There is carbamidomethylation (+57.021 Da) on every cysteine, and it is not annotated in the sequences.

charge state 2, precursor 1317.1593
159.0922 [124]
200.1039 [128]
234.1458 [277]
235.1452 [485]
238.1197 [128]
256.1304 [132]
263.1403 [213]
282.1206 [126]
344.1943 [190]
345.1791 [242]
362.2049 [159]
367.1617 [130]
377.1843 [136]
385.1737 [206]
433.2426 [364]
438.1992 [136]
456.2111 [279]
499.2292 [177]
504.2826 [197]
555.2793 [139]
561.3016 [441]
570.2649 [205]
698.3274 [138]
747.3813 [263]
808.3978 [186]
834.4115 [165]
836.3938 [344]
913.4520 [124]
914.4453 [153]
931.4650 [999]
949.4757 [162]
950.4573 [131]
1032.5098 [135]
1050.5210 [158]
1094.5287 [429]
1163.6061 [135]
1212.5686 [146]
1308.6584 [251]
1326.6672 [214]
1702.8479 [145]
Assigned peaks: y(2) +SK at 234.1458 | y(3) +Q at 362.2049 | y(4) +A at 433.2426 | y(5) +A at 504.2826 | y(6) +G at 561.3016 | y(7) +W at 747.3813 | y(8) +S at 834.4115 | y(10) +YP at 1094.5287 | y(12) +TI at 1308.6584 | b(2) +YV at 263.1403 | b(3) +N at 377.1843 | b(12) at 1212.5686 | b(16) at 1702.8479 | y(3)-H2O at 344.1943 | y(3)-NH3 at 345.1791 | y(9)-NH3 at 914.4453 | b(9)-H2O at 913.4520 | a(2) at 235.1452 | internal AQ at 200.1039 | internal PGT-H2O at 238.1197 | internal PGT at 256.1304 | internal SGH at 282.1206 | internal PGTE at 385.1737 | internal PGTEA at 456.2111 | internal PSWGA at 499.2292 | internal PGTEAV at 555.2793 | W immonium at 159.0922
Candidates, best first:
  YVNPGTEAVSGHITIYPSWGAAQSK: 99%
Mods: none; Molecular formula: C119H177N31O37; Calculated monoisotopic mass: 2632.2922 Da; Error: +4.5 ppm; Share of listed intensity explained: 65%; From protein: Laminin subunit alpha-3 (LAMA3, Q16787); Species: Homo sapiens; Stretches of unproven order: Y1-V2, P4-H12, T14-I15, S24-K25

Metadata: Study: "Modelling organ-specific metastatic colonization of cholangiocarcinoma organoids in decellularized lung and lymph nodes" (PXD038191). Biological source: Homo sapiens. Recorded for this sample: material: decellularized lung tissue. The protein sample was treated with trypsin for digestion. Run on Orbitrap Fusion Lumos, fragmented with HCD.